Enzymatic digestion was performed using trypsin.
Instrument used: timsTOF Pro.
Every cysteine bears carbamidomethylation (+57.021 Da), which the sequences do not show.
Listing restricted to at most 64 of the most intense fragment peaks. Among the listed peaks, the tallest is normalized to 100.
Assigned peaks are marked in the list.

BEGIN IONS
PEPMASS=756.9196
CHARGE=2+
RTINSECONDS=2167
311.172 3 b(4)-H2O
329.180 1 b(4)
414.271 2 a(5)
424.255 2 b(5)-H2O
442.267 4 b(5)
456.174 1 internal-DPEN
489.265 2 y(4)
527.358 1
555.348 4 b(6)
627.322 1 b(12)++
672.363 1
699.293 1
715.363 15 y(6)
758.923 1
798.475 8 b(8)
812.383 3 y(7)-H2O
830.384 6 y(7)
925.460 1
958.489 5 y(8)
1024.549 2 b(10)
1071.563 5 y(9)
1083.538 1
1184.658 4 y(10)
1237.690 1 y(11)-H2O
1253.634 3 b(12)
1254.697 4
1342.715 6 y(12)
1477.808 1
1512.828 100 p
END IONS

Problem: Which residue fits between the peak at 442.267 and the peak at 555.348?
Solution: The match is leucine or isoleucine (L/I): gap 113.081, residue mass 113.084.

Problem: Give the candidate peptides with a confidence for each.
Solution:
- GLSALLKDPENDIK | 99%

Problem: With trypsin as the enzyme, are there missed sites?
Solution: 1 missed: after K7.